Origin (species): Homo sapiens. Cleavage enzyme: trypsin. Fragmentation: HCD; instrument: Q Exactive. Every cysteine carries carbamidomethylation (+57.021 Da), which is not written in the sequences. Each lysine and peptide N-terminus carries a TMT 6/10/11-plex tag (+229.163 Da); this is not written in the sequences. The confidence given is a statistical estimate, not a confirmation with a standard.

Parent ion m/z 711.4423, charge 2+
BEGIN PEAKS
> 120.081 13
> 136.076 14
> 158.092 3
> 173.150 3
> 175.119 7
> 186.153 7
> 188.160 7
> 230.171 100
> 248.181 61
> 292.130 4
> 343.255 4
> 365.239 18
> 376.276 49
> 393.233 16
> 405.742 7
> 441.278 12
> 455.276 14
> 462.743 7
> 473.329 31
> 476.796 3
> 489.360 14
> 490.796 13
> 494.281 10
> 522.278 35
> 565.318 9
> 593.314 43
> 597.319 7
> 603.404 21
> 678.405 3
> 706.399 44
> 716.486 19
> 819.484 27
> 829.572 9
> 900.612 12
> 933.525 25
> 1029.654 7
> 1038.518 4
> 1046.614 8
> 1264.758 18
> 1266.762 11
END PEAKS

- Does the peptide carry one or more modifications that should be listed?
  Modifications to report: none.

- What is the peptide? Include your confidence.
  YEALLNIK
Confidence in the match: high, 99%
Other possibilities: none close

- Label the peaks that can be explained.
  - 136.08: immonium Y
- 230.17: whole tag
- 365.24: a1
- 376.28: y1
- 393.23: b1
- 489.36: y2
- 494.28: a2
- 522.28: b2
- 565.32: a3
- 593.31: b3
- 603.40: y3
- 678.41: a4
- 706.40: b4
- 716.49: y4
- 819.48: b5
- 829.57: y5
- 900.61: y6
- 933.53: b6
- 1029.65: y7
- 1046.61: b7

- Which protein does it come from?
  Keratin, type I cytoskeletal 18 (KRT18, P05783), residues 363 to 370.